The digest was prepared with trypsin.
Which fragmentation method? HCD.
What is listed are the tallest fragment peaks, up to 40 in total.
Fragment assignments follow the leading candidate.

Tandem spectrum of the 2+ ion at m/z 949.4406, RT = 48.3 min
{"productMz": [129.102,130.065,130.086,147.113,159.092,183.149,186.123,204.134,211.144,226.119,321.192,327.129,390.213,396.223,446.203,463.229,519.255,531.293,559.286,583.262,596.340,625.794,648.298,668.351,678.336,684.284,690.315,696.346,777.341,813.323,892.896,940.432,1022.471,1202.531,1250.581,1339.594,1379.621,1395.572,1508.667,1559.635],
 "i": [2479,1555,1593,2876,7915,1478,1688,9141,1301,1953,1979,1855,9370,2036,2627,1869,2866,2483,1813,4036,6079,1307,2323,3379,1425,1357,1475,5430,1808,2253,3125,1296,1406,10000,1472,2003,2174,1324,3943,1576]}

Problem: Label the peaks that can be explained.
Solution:
147.113 y1 +K
204.134 y2 +G
390.213 y3 +W
519.255 y4 +E
648.298 y5 +E
777.341 y6 +E
1202.531 y10
1339.594 y11 +H
892.896 y15²⁺
211.144 b2 +LP
396.223 b4 +QG
559.286 b5 +Y
696.346 b6 +H
1022.471 b9 +PND
1250.581 b11 +VE
625.794 b11²⁺
1379.621 b12 +E
690.315 b12²⁺
1508.667 b13 +E
129.102 y1-H2O
130.086 y1-NH3
186.123 y2-H2O
321.192 b3-H2O
678.336 b6-H2O
183.149 a2
531.293 a5
668.351 a6
940.432 precursor-H2O²⁺
226.119 int. PQ
327.129 int. PND
446.203 int. PQGY
583.262 int. PQGYH
684.284 int. PNDVEE
159.092 immonium W

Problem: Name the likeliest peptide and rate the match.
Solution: LPQGYHPNDVEEEWGK
Match probability: 0.99
Other possibilities: n/a

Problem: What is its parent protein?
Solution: Microtubule-actin cross-linking factor 1, isoforms 1/2/3/4/5 (MACF1, Q9UPN3), residues 392 to 407.

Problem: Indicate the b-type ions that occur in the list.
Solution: b2, b4, b5, b6, b9, b11, b12 and b13.

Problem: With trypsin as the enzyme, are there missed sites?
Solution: It has none.

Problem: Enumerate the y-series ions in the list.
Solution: y1, y2, y3, y4, y5, y6, y10, y11 and y15.